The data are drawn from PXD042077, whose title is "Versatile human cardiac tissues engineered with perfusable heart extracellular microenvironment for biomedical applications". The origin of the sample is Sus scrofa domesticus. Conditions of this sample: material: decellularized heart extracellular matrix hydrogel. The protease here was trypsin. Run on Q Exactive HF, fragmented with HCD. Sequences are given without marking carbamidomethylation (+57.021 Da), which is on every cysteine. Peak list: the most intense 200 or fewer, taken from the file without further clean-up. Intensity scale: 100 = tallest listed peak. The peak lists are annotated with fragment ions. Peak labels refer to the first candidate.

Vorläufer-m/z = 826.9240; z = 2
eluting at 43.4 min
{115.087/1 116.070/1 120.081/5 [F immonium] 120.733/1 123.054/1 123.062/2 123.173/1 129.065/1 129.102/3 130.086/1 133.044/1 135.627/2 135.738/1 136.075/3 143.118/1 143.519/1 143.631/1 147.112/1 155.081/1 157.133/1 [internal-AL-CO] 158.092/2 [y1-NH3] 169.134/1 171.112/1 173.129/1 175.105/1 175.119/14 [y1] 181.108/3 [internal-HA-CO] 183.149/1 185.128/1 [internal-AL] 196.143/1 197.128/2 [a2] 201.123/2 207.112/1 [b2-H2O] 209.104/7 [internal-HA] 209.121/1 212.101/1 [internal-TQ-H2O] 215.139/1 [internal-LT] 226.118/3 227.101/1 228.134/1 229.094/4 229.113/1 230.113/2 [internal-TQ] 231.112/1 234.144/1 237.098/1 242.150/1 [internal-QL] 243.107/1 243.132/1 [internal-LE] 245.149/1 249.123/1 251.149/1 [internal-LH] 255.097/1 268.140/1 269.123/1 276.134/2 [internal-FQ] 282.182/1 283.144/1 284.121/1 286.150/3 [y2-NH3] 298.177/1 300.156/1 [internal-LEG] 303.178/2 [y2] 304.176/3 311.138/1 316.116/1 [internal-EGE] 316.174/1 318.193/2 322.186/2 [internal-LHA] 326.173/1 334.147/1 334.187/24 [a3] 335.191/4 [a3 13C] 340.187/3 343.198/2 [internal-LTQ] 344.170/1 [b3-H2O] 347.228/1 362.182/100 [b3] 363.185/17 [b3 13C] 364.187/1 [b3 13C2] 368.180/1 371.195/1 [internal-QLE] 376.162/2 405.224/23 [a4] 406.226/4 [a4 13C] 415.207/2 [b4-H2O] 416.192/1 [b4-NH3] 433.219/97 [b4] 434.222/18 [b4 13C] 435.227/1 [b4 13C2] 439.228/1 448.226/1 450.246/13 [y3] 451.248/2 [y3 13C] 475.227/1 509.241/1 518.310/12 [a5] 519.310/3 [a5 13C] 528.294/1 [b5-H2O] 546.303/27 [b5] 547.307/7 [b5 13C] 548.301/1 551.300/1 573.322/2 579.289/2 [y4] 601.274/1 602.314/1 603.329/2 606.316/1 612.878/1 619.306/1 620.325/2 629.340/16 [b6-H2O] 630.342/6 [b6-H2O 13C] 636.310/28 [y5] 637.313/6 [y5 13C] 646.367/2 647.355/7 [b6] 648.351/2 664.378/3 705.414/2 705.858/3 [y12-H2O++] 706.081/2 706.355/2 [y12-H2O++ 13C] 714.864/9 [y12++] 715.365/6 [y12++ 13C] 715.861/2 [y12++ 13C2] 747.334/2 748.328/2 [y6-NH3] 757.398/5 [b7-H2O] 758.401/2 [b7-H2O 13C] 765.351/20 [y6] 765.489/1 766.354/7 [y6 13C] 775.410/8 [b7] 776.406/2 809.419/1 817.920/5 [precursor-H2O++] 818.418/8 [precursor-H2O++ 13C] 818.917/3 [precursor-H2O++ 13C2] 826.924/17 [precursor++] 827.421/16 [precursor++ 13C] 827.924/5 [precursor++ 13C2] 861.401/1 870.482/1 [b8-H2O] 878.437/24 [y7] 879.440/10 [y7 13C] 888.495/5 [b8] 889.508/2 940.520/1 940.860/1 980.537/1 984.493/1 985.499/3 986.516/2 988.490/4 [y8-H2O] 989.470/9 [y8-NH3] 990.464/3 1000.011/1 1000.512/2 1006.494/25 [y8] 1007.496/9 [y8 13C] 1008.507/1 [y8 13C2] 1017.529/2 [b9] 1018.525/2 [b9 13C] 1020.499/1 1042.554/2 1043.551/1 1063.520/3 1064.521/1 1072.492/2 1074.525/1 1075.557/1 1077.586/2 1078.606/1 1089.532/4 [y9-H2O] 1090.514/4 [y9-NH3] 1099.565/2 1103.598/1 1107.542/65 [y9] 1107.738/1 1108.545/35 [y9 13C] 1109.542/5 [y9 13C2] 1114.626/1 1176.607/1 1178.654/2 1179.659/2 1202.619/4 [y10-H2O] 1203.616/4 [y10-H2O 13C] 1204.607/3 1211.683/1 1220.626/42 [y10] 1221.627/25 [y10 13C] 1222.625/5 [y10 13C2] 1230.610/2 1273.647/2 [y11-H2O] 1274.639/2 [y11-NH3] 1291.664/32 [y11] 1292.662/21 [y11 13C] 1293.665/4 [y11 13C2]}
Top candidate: (pyro)-QLHALTQLEGEFQR - 99%
Modifications: cyclisation to pyroglutamate on the N-terminus; Monoisotopic mass: 1651.8318 Da; Mass error: +1.0 ppm; Cleavages seen: 12 of 13; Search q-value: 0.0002; From protein: Extracellular matrix protein 1 (ECM1, A0A0B8RTR5); Taxon: Sus scrofa; Residues the ladder does not order: Q1-L2